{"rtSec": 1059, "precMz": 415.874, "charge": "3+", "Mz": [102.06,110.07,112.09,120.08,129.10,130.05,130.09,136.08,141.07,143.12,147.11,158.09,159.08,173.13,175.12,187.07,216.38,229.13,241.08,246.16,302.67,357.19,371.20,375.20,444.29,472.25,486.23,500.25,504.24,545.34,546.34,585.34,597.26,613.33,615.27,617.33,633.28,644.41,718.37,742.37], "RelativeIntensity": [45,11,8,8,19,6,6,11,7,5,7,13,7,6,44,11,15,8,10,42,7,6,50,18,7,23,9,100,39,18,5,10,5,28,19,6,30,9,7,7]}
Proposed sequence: RVDELEEEAR [99%]
PTMs: none
Elemental formula: C50H84N16O21
Monoisotopic mass: 1244.5997 Da
Matched intensity: 73%
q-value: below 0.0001
Source protein: Adenylosuccinate synthetase (EmuJ_001056900, A0A068YL28)
Location: 105-114
Stretches of unproven order: R1-D3
Annotation:
- 102.06: imm(E)
- 112.09: imm(R-NH3)
- 120.08: b2-NH3 2+
- 158.09: y1-NH3
- 175.12: y1
- 229.13: y2-NH3
- 246.16: y2
- 357.19: y3-H2O
- 371.20: b3
- 375.20: y3
- 472.25: a4
- 486.23: y4-H2O
- 500.25: b4
- 504.24: y4
- 585.34: a5
- 613.33: b5
- 615.27: y5-H2O
- 633.28: y5
- 742.37: b6

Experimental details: Sample: Echinococcus multilocularis. Digestion was done with trypsin. Which fragmentation method? HCD.